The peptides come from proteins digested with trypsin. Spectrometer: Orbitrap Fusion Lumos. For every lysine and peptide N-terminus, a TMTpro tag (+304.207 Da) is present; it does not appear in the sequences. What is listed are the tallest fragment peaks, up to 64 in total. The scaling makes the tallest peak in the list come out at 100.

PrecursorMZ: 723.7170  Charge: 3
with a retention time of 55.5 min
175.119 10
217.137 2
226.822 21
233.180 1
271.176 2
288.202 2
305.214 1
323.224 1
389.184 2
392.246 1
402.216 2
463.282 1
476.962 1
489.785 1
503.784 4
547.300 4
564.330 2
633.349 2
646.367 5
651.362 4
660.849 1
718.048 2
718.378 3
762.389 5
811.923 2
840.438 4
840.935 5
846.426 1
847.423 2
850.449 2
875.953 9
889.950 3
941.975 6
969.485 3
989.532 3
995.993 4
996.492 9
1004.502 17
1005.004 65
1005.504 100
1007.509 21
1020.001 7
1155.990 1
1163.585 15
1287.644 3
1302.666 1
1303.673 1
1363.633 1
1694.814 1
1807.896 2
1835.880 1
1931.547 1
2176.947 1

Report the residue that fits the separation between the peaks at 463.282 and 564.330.
Difference 101.048, in line with threonine (T) (residue mass 101.048).

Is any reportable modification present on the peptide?
The answer is no.

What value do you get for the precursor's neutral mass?
The expression (m/z − 1.00728) × 3 evaluates to 2168.129 Da.

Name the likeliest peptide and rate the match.
SATSAQRPYQEVGAMIR
Reliability: 99%

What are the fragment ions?
175.12 is y1 | 271.18 is y2-NH3 | 288.20 is y2 | 305.21 is cleaved tag | 389.18 is int. PYQ | 392.25 is b1 | 402.22 is y3-NH3 | 463.28 is b2 | 503.78 is b7++ | 547.30 is y5 | 564.33 is b3 | 633.35 is b4-H2O | 646.37 is y6 | 651.36 is b4 | 718.05 is precursor-NH3+++ | 718.38 is precursor-NH3+++ M+1 | 762.39 is b11++ | 811.92 is b12++ | 840.44 is b13++ | 840.94 is b13++ M+1 | 850.45 is b6 | 875.95 is b14++ | 989.53 is b7-NH3 | 1163.59 is y10 | 1302.67 is y11-NH3 | 1303.67 is y11-NH3 M+1

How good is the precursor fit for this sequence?
Error in ppm: -1.9 (calculated m/z 723.7184).

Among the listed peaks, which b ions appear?
b1, b2, b3, b4, b6, b7, b11, b12, b13 and b14.

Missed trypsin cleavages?
None.

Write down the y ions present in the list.
y1, y2, y5, y6 and y10.